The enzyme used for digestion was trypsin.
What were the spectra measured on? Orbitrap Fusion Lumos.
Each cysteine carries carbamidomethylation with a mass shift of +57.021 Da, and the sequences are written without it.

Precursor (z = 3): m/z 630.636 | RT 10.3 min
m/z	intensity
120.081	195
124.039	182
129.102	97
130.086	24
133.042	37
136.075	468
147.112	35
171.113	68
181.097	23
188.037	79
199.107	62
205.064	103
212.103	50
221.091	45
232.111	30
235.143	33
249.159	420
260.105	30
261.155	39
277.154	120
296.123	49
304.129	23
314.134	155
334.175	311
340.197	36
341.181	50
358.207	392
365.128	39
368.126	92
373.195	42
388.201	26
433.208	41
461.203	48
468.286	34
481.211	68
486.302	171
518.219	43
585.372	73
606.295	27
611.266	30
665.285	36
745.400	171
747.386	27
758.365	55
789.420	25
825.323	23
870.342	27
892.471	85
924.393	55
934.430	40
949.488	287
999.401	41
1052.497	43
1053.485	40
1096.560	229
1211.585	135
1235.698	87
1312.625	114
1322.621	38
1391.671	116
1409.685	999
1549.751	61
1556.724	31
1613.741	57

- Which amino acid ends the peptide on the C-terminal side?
  Lysine (K).

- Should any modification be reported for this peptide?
  Yes, it is modified: oxidation on M4.

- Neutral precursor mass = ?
  With 1.00728 as the proton mass, (m/z − 1.00728) × 3 = 1888.886 Da.

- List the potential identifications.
  LYGM[+15.9949]PTDFGFCVKPNK (confident)

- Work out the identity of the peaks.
  - imm F, 120.081
- y1-H2O, 129.102
- y1-NH3, 130.086
- imm C(cam), 133.042
- imm Y, 136.075
- y1, 147.112
- internal-PT-CO, 171.113
- internal-PT-H2O, 181.097
- internal-PT, 199.107
- internal-GM[+15.9949], 205.064
- internal-PN, 212.103
- internal-YG, 221.091
- internal-CV-CO, 232.111
- y4-NH3^2, 235.143
- a2, 249.159
- internal-CV, 260.105
- y2, 261.155
- b2, 277.154
- internal-PTD-H2O, 296.123
- internal-PTD, 314.134
- b3, 334.175
- y3-H2O, 340.197
- y3-NH3, 341.181
- y3, 358.207
- internal-GFC, 365.128
- internal-YGM[+15.9949], 368.126
- internal-CVK, 388.201
- internal-PTDF, 461.203
- b4, 481.211
- y4, 486.302
- internal-PTDFG, 518.219
- y5, 585.372
- y10^2, 606.295
- y6, 745.400
- y7, 892.471
- b9-CH4SO, 934.430
- y8, 949.488
- y9, 1096.560
- y10, 1211.585
- y11, 1312.625
- y12-H2O, 1391.671
- y12, 1409.685
- y14-CH4SO, 1549.751
- y13, 1556.724
- y14, 1613.741

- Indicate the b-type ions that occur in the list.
  b2, b3 and b4.

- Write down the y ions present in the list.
  y1, y2, y3, y4, y5, y6, y7, y8, y9, y10, y11, y12, y13 and y14.